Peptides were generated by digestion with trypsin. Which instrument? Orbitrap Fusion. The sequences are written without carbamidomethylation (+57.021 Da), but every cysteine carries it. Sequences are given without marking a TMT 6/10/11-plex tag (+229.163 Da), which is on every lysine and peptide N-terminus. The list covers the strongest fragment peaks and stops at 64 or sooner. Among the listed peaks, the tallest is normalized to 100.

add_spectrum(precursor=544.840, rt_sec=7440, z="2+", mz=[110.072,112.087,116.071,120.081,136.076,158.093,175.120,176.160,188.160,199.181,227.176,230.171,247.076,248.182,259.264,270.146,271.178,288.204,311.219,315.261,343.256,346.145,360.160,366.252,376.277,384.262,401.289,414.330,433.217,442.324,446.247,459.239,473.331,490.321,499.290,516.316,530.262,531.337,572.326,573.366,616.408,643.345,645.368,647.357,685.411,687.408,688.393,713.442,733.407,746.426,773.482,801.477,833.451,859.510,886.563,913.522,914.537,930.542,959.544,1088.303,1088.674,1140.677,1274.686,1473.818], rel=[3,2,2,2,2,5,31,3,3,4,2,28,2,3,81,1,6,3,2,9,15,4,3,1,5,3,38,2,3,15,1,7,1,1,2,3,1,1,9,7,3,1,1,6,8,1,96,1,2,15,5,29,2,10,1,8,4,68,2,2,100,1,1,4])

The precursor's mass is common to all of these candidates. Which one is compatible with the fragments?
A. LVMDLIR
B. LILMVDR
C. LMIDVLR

Candidate A.

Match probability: 0.99
Fragment ions: 175.120: y1, 288.204: y2, 401.289: y3, 516.316: y4, 647.357: y5, 746.426: y6, 343.256: b1, 442.324: b2, 573.366: b3, 688.393: b4, 801.477: b5, 158.093: y1-NH3, 271.178: y2-NH3, 384.262: y3-NH3, 499.290: y4-NH3, 315.261: a1, 414.330: a2, 773.482: a5, 1088.674: prec, 199.181: internal LI-CO, 227.176: internal LI, 247.076: internal MD, 346.145: internal VMD, 360.160: internal MDL, 112.087: imm(R-NH3), 230.171: tag ion